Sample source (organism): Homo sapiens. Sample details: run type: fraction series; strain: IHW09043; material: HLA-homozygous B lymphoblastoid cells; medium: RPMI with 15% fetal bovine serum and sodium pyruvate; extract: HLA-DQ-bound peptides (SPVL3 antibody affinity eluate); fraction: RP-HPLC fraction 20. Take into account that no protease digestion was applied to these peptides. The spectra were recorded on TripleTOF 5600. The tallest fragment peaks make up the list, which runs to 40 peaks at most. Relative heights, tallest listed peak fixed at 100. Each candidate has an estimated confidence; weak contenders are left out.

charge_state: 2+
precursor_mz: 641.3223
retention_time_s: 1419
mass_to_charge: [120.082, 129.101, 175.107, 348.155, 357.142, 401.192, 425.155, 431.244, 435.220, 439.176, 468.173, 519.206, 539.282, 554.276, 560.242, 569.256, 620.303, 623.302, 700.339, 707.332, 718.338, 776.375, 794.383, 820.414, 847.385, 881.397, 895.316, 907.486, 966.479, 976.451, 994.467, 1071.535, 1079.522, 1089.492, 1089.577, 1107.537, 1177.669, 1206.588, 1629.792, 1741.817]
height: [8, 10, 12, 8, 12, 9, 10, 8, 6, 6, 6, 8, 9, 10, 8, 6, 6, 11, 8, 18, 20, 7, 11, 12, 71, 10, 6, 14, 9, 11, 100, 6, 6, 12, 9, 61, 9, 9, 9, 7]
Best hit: [+42.0106]-ASSSGSKAEFIVG (prob. 99%)
Theoretical neutral mass: 1280.6248 Da
Error: +4.1 ppm
Bonds covered: 7 of 12
Source protein: Casein kinase I isoform alpha (CSNK1A1, P48729)
Species: Homo sapiens
Order taken from the database: A1-S4, G5-S6, K7-A8
Assigned peaks: 994.467 [b10], 847.385 [b9], 1107.537 [b11], 718.338 [b8], 907.486 [y9], 357.142 [b4-H2O], 175.107 [y2], 976.451 [b10-H2O], 554.276 [b11++], 1206.588 [b12], 519.206 [b6], 120.082 [F immonium], 348.155 [int(AEF)], 700.339 [b8-H2O]